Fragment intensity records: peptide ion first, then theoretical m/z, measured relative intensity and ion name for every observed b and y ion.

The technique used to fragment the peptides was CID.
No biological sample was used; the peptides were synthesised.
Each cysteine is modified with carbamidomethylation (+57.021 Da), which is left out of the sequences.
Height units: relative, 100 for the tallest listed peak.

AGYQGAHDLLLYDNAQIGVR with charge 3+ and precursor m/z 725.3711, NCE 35
274.187=9.6 (y2)
286.679=0.4 (y5^2+)
292.129=0.6 (b3)
322.198=0.8 (y6^2+)
331.209=36.8 (y3)
343.156=7.9 (b7^2+)
379.219=1.7 (y7^2+)
420.188=1.2 (b4)
436.733=2.1 (y8^2+)
444.293=42.0 (y4)
457.212=2.4 (b9^2+)
477.209=0.9 (b5)
513.754=23.5 (b10^2+)
518.265=24.5 (y9^2+)
548.246=6.2 (b6)
570.296=55.7 (b11^2+)
572.352=42.0 (y5)
574.807=21.4 (y10^2+)
631.349=3.3 (y11^2+)
643.389=23.0 (y6)
651.828=47.0 (b12^2+)
685.305=4.3 (b7)
687.891=3.2 (y12^2+)
709.341=34.5 (b13^2+)
745.404=3.2 (y13^2+)
757.432=28.9 (y7)
766.362=9.3 (b14^2+)
800.332=6.0 (b8)
801.881=65.9 (b15^2+)
813.934=1.3 (y14^2+)
849.452=3.1 (y15^2+)
865.910=63.3 (b16^2+)
872.458=56.5 (y8)
877.963=3.5 (y16^2+)
913.416=36.7 (b9)
922.452=100.0 (b17^2+)
941.992=2.6 (y17^2+)
950.963=19.6 (b18^2+)
1000.497=85.7 (b19^2+)
1023.524=2.4 (y18^2+)
1026.500=39.0 (b10)
1035.522=45.1 (y9)
1139.584=35.6 (b11)
1148.606=6.5 (y10)
1261.690=0.5 (y11)
1302.648=5.1 (b12)
1417.675=1.3 (b13)
1531.718=0.2 (b14)

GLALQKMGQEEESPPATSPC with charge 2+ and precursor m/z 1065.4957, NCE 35
355.234=0.7 (b4)
363.133=6.8 (y3)
464.181=1.7 (y4)
483.293=2.0 (b5)
535.218=0.2 (y5)
593.300=0.4 (b11^2+)
611.388=1.3 (b6)
632.271=6.2 (y6)
701.338=0.3 (b13^2+)
729.324=100.0 (y7)
742.428=7.0 (b7)
749.864=0.2 (b14^2+)
798.390=1.7 (b15^2+)
799.449=5.2 (b8)
816.356=18.1 (y8)
824.353=0.2 (y15^2+)
833.909=1.8 (b16^2+)
884.433=6.0 (b17^2+)
888.382=2.4 (y16^2+)
927.508=15.0 (b9)
927.949=15.0 (b18^2+)
945.398=7.8 (y9)
976.475=4.2 (b19^2+)
980.443=1.4 (y18^2+)
1036.985=0.4 (y19^2+)
1056.551=9.9 (b10)
1074.441=1.6 (y10)
1185.593=7.8 (b11)
1203.483=5.0 (y11)
1314.636=22.9 (b12)
1331.542=2.0 (y12)
1388.563=8.5 (y13)
1401.668=91.6 (b13)
1498.721=5.4 (b14)
1519.604=6.1 (y14)
1595.773=0.5 (b15)
1647.699=4.1 (y15)
1666.811=10.4 (b16)
1767.858=16.1 (b17)
1775.757=0.6 (y16)
1854.890=20.9 (b18)
1888.842=0.1 (y17)
1951.943=0.1 (b19)

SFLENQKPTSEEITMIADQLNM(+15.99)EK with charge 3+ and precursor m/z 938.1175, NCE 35
276.155=5.1 (y2)
325.663=0.3 (y5^2+)
348.192=1.3 (b3)
423.191=13.6 (y3)
424.219=3.6 (b7^2+)
447.205=1.0 (y7^2+)
477.234=5.2 (b4)
523.269=3.2 (b9^2+)
537.234=65.7 (y4)
539.266=6.6 (y9^2+)
566.785=3.0 (b10^2+)
591.277=5.2 (b5)
604.786=6.1 (y10^2+)
631.307=1.1 (b11^2+)
650.318=39.8 (y5)
655.310=11.3 (y11^2+)
695.828=14.8 (b12^2+)
719.336=15.8 (b6)
752.370=12.9 (b13^2+)
776.373=3.8 (y13^2+)
778.376=21.4 (y6)
802.894=27.8 (b14^2+)
847.431=26.1 (b7)
868.414=48.8 (b15^2+)
884.411=15.0 (y15^2+)
893.403=100.0 (y7)
924.956=59.1 (b16^2+)
944.484=1.5 (b8)
960.475=35.7 (b17^2+)
964.440=71.3 (y8)
1017.988=18.4 (b18^2+)
1045.531=5.2 (b9)
1077.525=43.1 (y9)
1082.017=43.4 (b19^2+)
1132.563=6.5 (b10)
1168.559=3.7 (y20^2+)
1208.565=22.7 (y10)
1233.080=2.7 (y21^2+)
1261.606=14.7 (b11)
1309.613=17.9 (y11)
1363.157=1.5 (y23^2+)
1390.649=11.3 (b12)
1503.733=13.7 (b13)
1551.739=0.3 (y13)
1604.780=3.5 (b14)
1735.821=2.6 (b15)
1848.905=2.3 (b16)

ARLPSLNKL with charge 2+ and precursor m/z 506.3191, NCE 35
228.146=10.6 (b2)
244.166=1.5 (y4^2+)
260.197=16.9 (y2)
263.161=0.4 (b5^2+)
319.703=1.5 (b6^2+)
336.208=0.5 (y6^2+)
341.230=21.1 (b3)
374.240=9.4 (y3)
376.724=2.5 (b7^2+)
392.750=0.8 (y7^2+)
438.282=2.7 (b4)
440.772=20.6 (b8^2+)
470.801=1.8 (y8^2+)
487.324=2.3 (y4)
525.314=19.2 (b5)
574.356=1.1 (y5)
638.398=79.4 (b6)
671.409=7.5 (y6)
752.441=100.0 (b7)
784.493=5.4 (y7)
880.536=12.2 (b8)

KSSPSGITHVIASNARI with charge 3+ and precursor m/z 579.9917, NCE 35
180.124=0.1 (y3^2+)
216.134=1.7 (b2)
237.145=2.4 (y4^2+)
244.129=0.3 (b5^2+)
288.203=0.9 (y2)
303.166=0.9 (b3)
316.180=0.5 (y6^2+)
329.182=0.5 (b7^2+)
359.240=2.8 (y3)
372.722=0.7 (y7^2+)
400.219=0.3 (b4)
422.256=2.1 (y8^2+)
448.235=42.2 (b9^2+)
473.283=6.1 (y4)
487.251=0.7 (b5)
490.785=10.1 (y9^2+)
497.769=70.5 (b10^2+)
541.309=5.5 (y10^2+)
544.273=1.6 (b6)
554.311=31.5 (b11^2+)
560.315=26.8 (y5)
589.830=10.0 (b12^2+)
597.851=0.5 (y11^2+)
626.362=2.1 (y12^2+)
631.352=60.7 (y6)
633.346=6.8 (b13^2+)
657.357=4.3 (b7)
669.878=5.0 (y13^2+)
690.367=3.9 (b14^2+)
718.404=24.4 (y14^2+)
725.886=0.8 (b15^2+)
744.436=100.0 (y7)
758.404=10.6 (b8)
761.920=42.2 (y15^2+)
803.937=14.3 (b16^2+)
805.436=68.3 (y16^2+)
843.505=23.9 (y8)
895.463=13.4 (b9)
980.564=4.0 (y9)
994.532=1.9 (b10)
1081.611=3.4 (y10)
1107.616=0.1 (b11)
1178.653=0.1 (b12)
1194.695=0.2 (y11)
1251.717=0.6 (y12)
1338.749=0.3 (y13)

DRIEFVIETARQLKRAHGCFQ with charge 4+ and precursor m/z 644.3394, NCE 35
272.135=4.3 (b2)
292.470=0.3 (y7^3+)
294.145=24.6 (y2)
331.169=2.1 (b5^2+)
360.150=0.8 (y6^2+)
372.863=1.7 (y9^3+)
380.703=4.2 (b6^2+)
385.219=3.2 (b3)
437.245=4.0 (b7^2+)
438.201=3.6 (y7^2+)
444.242=1.2 (b11^3+)
454.175=4.6 (y3)
467.582=1.0 (y11^3+)
486.928=2.2 (b12^3+)
491.261=2.1 (y12^3+)
502.248=4.8 (y8^2+)
511.197=8.1 (y4)
514.262=18.1 (b4)
524.944=13.9 (y13^3+)
552.290=2.9 (b9^2+)
558.790=6.6 (y9^2+)
567.958=13.5 (y14^3+)
605.653=26.9 (y15^3+)
619.355=24.9 (b15^3+)
622.819=22.5 (y10^2+)
638.676=0.1 (y16^3+)
648.256=2.2 (y5)
661.330=38.5 (b5)
665.859=5.5 (b11^2+)
687.699=9.5 (y17^3+)
688.720=100.0 (b17^3+)
700.870=5.5 (y11^2+)
707.727=64.1 (b18^3+)
719.293=7.5 (y6)
729.889=8.3 (b12^2+)
736.389=9.3 (y12^2+)
760.399=62.2 (b6)
768.407=23.7 (y19^3+)
786.431=20.2 (b13^2+)
786.912=20.2 (y13^2+)
820.441=8.4 (y20^3+)
850.478=6.9 (b14^2+)
851.434=42.6 (y14^2+)
873.483=12.5 (b7)
875.394=6.0 (y7)
907.976=28.5 (y15^2+)
928.529=1.5 (b15^2+)
957.510=5.7 (y16^2+)
1002.525=14.3 (b8)
1003.489=7.7 (y8)
1032.577=1.1 (b17^2+)
1095.565=0.9 (y18^2+)
1103.573=0.5 (b9)
1116.573=0.4 (y9)
1141.103=0.5 (b19^2+)
1174.610=0.6 (b10)
1214.637=0.1 (b20^2+)
1244.632=0.1 (y10)
1330.711=0.1 (b11)
1400.733=0.1 (y11)

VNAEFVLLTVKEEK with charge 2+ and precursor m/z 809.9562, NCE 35
276.155=9.1 (y2)
285.156=6.4 (b3)
405.198=10.3 (y3)
414.198=6.4 (b4)
423.750=0.9 (y7^2+)
480.292=1.4 (y8^2+)
533.293=26.3 (y4)
561.267=17.2 (b5)
603.361=4.1 (y10^2+)
632.361=26.0 (y5)
660.335=12.8 (b6)
667.882=13.2 (y11^2+)
672.382=2.9 (b12^2+)
703.401=45.7 (y12^2+)
733.409=70.9 (y6)
736.903=3.6 (b13^2+)
760.422=25.9 (y13^2+)
773.419=16.4 (b7)
846.493=67.2 (y7)
886.503=9.7 (b8)
959.577=100.0 (y8)
987.551=4.4 (b9)
1058.646=62.9 (y9)
1086.619=2.2 (b10)
1205.714=49.3 (y10)
1214.714=0.6 (b11)
1334.757=15.7 (y11)
1343.757=24.2 (b12)
1405.794=13.3 (y12)
1472.800=10.5 (b13)
1519.837=0.4 (y13)

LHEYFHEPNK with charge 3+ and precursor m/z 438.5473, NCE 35
131.081=0.2 (y2^2+)
147.113=3.3 (y1)
244.129=0.7 (y4^2+)
251.150=45.6 (b2)
261.156=1.9 (y2)
272.132=0.1 (b4^2+)
312.659=14.2 (y5^2+)
345.666=0.2 (b5^2+)
358.208=39.3 (y3)
380.193=6.6 (b3)
386.193=3.9 (y6^2+)
414.195=35.6 (b6^2+)
467.725=10.0 (y7^2+)
478.717=43.5 (b7^2+)
487.251=15.8 (y4)
527.243=5.6 (b8^2+)
532.246=100.0 (y8^2+)
543.256=4.1 (b4)
584.265=30.6 (b9^2+)
600.775=66.5 (y9^2+)
624.310=7.6 (y5)
690.325=11.2 (b5)
771.378=3.1 (y6)
827.383=2.3 (b6)
934.442=1.8 (y7)
956.426=4.3 (b7)
1063.484=0.2 (y8)

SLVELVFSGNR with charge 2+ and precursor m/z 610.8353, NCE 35
175.119=1.1 (y1)
201.123=6.2 (b2)
289.162=6.5 (y2)
300.192=7.5 (b3)
340.180=0.5 (y6^2+)
346.183=42.8 (y3)
396.722=0.6 (y7^2+)
429.234=10.5 (b4)
433.215=58.0 (y4)
461.243=1.1 (y8^2+)
510.777=15.7 (y9^2+)
542.318=32.5 (b5)
567.319=1.5 (y10^2+)
580.284=100.0 (y5)
641.387=49.0 (b6)
679.352=53.7 (y6)
788.455=36.8 (b7)
792.436=22.2 (y7)
875.487=32.3 (b8)
921.479=24.8 (y8)
932.509=4.0 (b9)
1020.547=11.2 (y9)
1046.552=2.7 (b10)

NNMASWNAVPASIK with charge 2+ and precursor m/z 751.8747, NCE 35
229.093=2.2 (b2)
260.197=0.8 (y2)
343.216=2.0 (y7^2+)
347.229=2.8 (y3)
360.134=7.5 (b3)
400.237=0.2 (y8^2+)
418.266=0.8 (y4)
431.171=5.3 (b4)
493.277=0.3 (y9^2+)
515.319=100.0 (y5)
518.203=2.6 (b5)
536.793=0.2 (y10^2+)
572.311=0.6 (y11^2+)
614.387=12.3 (y6)
637.832=2.0 (y12^2+)
685.424=7.0 (y7)
694.853=1.5 (y13^2+)
704.282=3.2 (b6)
799.467=14.3 (y8)
818.325=2.4 (b7)
889.362=5.2 (b8)
985.547=10.6 (y9)
988.431=36.1 (b9)
1072.579=18.9 (y10)
1085.483=0.6 (b10)
1143.616=14.8 (y11)
1156.520=2.5 (b11)
1243.552=1.9 (b12)
1274.656=4.0 (y12)
1356.636=2.9 (b13)

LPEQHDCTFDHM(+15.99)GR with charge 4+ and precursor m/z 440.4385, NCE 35
175.119=0.1 (y1)
190.092=0.1 (y3^2+)
211.092=0.9 (y5^3+)
211.144=0.9 (b2)
232.140=0.5 (y2)
258.621=2.4 (y4^2+)
260.115=0.2 (y6^3+)
303.156=0.4 (b5^2+)
316.134=0.2 (y5^2+)
340.187=0.8 (b3)
347.141=0.1 (y8^3+)
360.669=0.6 (b6^2+)
379.176=1.4 (y3)
385.483=0.7 (y9^3+)
389.669=0.3 (y6^2+)
440.193=0.1 (y7^2+)
440.685=0.1 (b7^2+)
468.245=3.9 (b4)
473.856=1.3 (y11^3+)
491.208=0.2 (b8^2+)
509.871=1.0 (b12^3+)
516.235=0.4 (y4)
516.870=5.1 (y12^3+)
520.208=2.4 (y8^2+)
549.221=100.0 (y13^3+)
564.743=0.1 (b9^2+)
577.721=2.4 (y9^2+)
605.304=0.3 (b5)
622.256=2.5 (b10^2+)
631.262=0.4 (y5)
646.251=1.1 (y10^2+)
690.786=0.1 (b11^2+)
710.280=1.2 (y11^2+)
720.331=0.1 (b6)
764.303=0.1 (b12^2+)
774.801=0.2 (y12^2+)
778.330=0.1 (y6)
823.328=0.1 (y13^2+)
879.378=0.1 (y7)
880.362=0.1 (b7)
1154.435=0.1 (y9)